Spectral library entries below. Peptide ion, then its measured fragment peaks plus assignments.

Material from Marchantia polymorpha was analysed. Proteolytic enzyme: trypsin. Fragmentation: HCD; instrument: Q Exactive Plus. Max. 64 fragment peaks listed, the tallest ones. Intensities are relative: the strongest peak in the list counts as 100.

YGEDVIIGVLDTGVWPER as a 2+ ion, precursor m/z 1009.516
101.071 : 4.0
102.055 : 3.1 E immonium
120.081 : 7.7
129.102 : 4.8
136.075 : 8.5 Y immonium
136.515 : 6.1
149.080 : 3.9
159.091 : 3.2 W immonium
175.118 : 10.7 y1
215.102 : 3.8 internal DV
221.091 : 5.7 b2
302.097 : 5.7 internal GED
328.186 : 6.8 internal DVI
350.133 : 10.5 b3
373.171 : 6.3 internal DTGV
375.132 : 3.1
401.164 : 9.8 internal GEDV
401.213 : 25.4 y3
419.152 : 3.1
447.147 : 4.0 b4-18
463.216 : 3.8
465.160 : 24.1 b4
514.251 : 7.3
518.222 : 3.3
519.205 : 5.8
533.224 : 4.9
536.233 : 20.3 a5
546.217 : 6.7 b5-18
560.231 : 5.4
564.228 : 23.3 b5
578.243 : 5.6
587.294 : 17.1 y4
627.332 : 3.1
631.304 : 2.9
632.288 : 9.8
649.318 : 13.2 a6
659.297 : 5.4 b6-18
677.312 : 23.0 b6
691.328 : 3.0
713.894 : 3.9
734.330 : 3.7
743.376 : 7.0 y6
745.373 : 3.3
762.396 : 3.3
790.387 : 5.2
815.467 : 8.2
816.459 : 3.7
844.426 : 22.3 y7
847.416 : 4.2 b8
946.473 : 5.9
959.454 : 18.5 y8
1000.493 : 4.3
1072.540 : 39.2 y9
1171.607 : 18.3 y10
1172.590 : 4.0
1196.138 : 3.5
1226.585 : 4.3
1228.628 : 100.0 y11
1258.571 : 3.3
1259.054 : 3.6
1341.713 : 75.4 y12
1412.689 : 3.2
1454.795 : 37.0 y13
1553.830 : 4.6
Confidence: very high, 99%

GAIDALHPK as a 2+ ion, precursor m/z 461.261
101.071 : 28.1 a2
110.064 : 1.7
110.071 : 32.2 H immonium
120.081 : 1.5
129.066 : 20.9 b2
129.102 : 9.3 y1-18
130.086 : 3.1 y1-17
132.076 : 1.8
136.075 : 1.9
147.112 : 8.6 y1
157.133 : 9.2 internal AI-28
158.092 : 1.8
173.128 : 2.6
175.119 : 6.8
183.113 : 2.2
185.128 : 3.3 internal AI
197.128 : 4.1
201.122 : 7.3 internal ID-28
214.155 : 1.9 a3
226.154 : 5.5 y2-18
229.118 : 16.1 internal ID
235.119 : 4.0 internal HP
239.094 : 1.5
242.149 : 7.6 b3
244.092 : 2.4
244.165 : 42.4 y2
251.149 : 4.4 internal LH
300.153 : 5.2 internal AID
312.177 : 8.2
315.130 : 5.4
322.186 : 13.3 internal ALH
340.689 : 2.6 y6(2+)
345.201 : 2.4
357.175 : 4.6 b4
359.028 : 2.6
363.214 : 4.4 y3-18
381.223 : 17.4 y3
388.225 : 1.5 y7-18(2+)
392.191 : 2.2
397.231 : 18.2 y7(2+)
409.219 : 11.9
414.208 : 2.8
428.212 : 3.7 b5
432.749 : 3.1 y8(2+)
437.213 : 37.0 internal DALH
472.286 : 3.7
494.307 : 10.6 y4
498.236 : 1.7
522.304 : 6.1
541.296 : 1.9 b6
550.222 : 2.1
550.297 : 9.4
565.344 : 33.3 y5
599.287 : 4.3
650.363 : 2.0 a7
662.361 : 4.1 y6-18
663.336 : 4.4
678.358 : 4.0 b7
680.371 : 100.0 y6
690.349 : 1.6
748.390 : 1.6
775.438 : 1.7 y7-18
776.390 : 1.7
793.455 : 18.8 y7
Confidence: very high, 99%

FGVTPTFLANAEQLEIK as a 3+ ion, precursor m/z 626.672
101.071 : 5.6 Q immonium
102.055 : 5.0 E immonium
120.080 : 100.0 F immonium
129.102 : 8.8 y1-18
130.086 : 13.7 y1-17
136.075 : 9.5
141.065 : 5.0
147.112 : 23.3 y1
158.092 : 7.6 internal AN-28
171.112 : 4.5 internal TP-28
177.101 : 5.4 a2
181.096 : 9.0 internal TP-18
186.087 : 18.2 internal AN
199.107 : 8.9 internal TP
201.086 : 5.1 internal AE
201.122 : 6.4 internal VT
205.096 : 24.5 b2
233.163 : 4.7
243.132 : 6.5 internal LE
258.108 : 4.2 internal EQ
258.143 : 7.3 internal GVT
259.142 : 4.2
260.196 : 25.1 y2
282.143 : 4.5
304.164 : 11.7 b3
328.165 : 8.6 internal PTF-18
341.144 : 4.3
346.175 : 12.7 internal PTF
353.179 : 7.2 internal EQL-18
366.688 : 8.7
371.189 : 5.4 internal EQL
371.230 : 12.6 y3-18
387.200 : 13.1 b4-18
389.238 : 13.6 y3
405.212 : 21.0 b4
459.261 : 6.7 internal PTFL
500.236 : 5.0 internal EQLE
502.322 : 19.0 y4
530.295 : 4.9 internal PTFLA
585.301 : 18.9 b6-18
603.311 : 12.2 b6
613.356 : 10.3 y5-17
630.379 : 23.2 y5
649.328 : 4.3
685.309 : 5.6
715.372 : 4.9
722.390 : 7.2
732.367 : 20.9 b7-18
737.393 : 4.9 y13(2+)
741.407 : 4.8 y6-18
750.379 : 44.7 b7
759.422 : 33.4 y6
765.310 : 5.5
830.458 : 29.9 y7
840.438 : 5.6
845.444 : 4.9 b8-18
863.464 : 12.9 b8
927.473 : 12.2 y8-17
934.491 : 5.5 b9
944.501 : 43.7 y8
955.469 : 7.5
998.508 : 20.3 y9-17
1015.539 : 38.6 y9
1128.626 : 6.5 y10
Confidence: very high, 99%

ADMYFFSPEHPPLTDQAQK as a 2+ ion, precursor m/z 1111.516
104.053 : 17.9 M immonium
110.071 : 7.5 H immonium
110.837 : 5.8
120.080 : 5.1 F immonium
123.502 : 7.8
123.558 : 7.8
129.102 : 11.6 y1-18
130.086 : 5.5 y1-17
136.075 : 6.1 Y immonium
138.054 : 4.7
147.112 : 11.8 y1
175.118 : 4.8
204.085 : 5.5
240.133 : 5.0
257.160 : 8.3 y2-18
258.143 : 12.0 y2-17
267.111 : 5.0
275.170 : 13.4 y2
295.110 : 7.6 internal MY
311.137 : 5.3 internal YF
318.111 : 27.5 b3
346.208 : 14.5 y3
364.159 : 6.0 internal PEH
442.176 : 5.1 internal MYF
453.177 : 14.1 a4
457.239 : 6.0 y4-17
474.264 : 16.9 y4
481.171 : 19.7 b4
583.220 : 6.1
589.287 : 7.0 y5
598.257 : 4.8
600.247 : 8.1 a5
628.242 : 16.5 b5
680.846 : 8.8 y12(2+)
690.336 : 7.4 y6
724.365 : 9.5 y13(2+)
724.851 : 7.5
775.310 : 9.1 b6
797.886 : 10.8 y14(2+)
830.427 : 6.0
844.328 : 6.5 b7-18
862.341 : 8.5 b7
871.419 : 14.2 y15(2+)
900.476 : 10.0 y8
952.956 : 9.0 y16(2+)
974.435 : 5.0 b17(2+)
979.511 : 5.6 y9-18
997.527 : 100.0 y9
1018.477 : 16.8 y17(2+)
1102.496 : 9.3 precursor-18(2+)
1103.008 : 14.6 precursor-17(2+)
1134.587 : 13.6 y10
1197.499 : 11.3 a10
1225.488 : 28.6 b10
1360.681 : 49.8 y12
1447.707 : 25.0 y13
1594.790 : 18.2 y14
1595.765 : 15.3
1741.841 : 8.3 y15
1742.819 : 5.5
1748.750 : 9.5 b15
1749.710 : 5.9
1877.785 : 5.0
1947.803 : 7.1
Confidence: very high, 99%